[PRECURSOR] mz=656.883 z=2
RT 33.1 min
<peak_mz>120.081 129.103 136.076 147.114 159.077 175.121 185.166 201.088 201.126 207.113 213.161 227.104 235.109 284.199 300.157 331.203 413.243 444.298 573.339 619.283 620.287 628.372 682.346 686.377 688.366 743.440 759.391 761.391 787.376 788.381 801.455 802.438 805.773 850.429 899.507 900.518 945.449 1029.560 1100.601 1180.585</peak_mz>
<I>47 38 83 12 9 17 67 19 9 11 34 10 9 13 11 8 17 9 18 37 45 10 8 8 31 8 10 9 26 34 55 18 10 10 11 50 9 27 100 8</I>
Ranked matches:
* LVAEVIDELGVR	99%
PTMs: none | Calculated mass: 1311.7398 Da | Matched intensity: 49% | Bonds covered: 8 of 11 | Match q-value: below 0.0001 | Taxon: Acididesulfobacillus acetoxydans | Neutral mass: 1311.751 Da | Residues the ladder does not order: L1-V2, L9-V11
Peaks accounted for: 175.12 y1, 185.17 a2, 201.09 AE internal, 213.16 b2, 284.20 b3, 300.16 VAE internal, 413.24 b4, 444.30 y4, 573.34 y5, 688.37 y6, 801.46 y7, 900.52 y8, 1029.56 y9, 1100.60 y10

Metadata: Sample origin: Acididesulfobacillus acetoxydans. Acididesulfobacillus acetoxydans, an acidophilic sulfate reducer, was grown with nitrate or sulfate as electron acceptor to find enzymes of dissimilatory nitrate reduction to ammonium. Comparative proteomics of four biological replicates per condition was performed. Sample conditions: strain: DSM 29876; material: cells; medium: anoxic basal medium with glycerol and yeast extract; time: mid-exponential phase; treatment: nitrate as electron acceptor (20 mM nitrate). Enzymatic digestion was performed using trypsin. Acquired on Orbitrap Exploris 480 with HCD.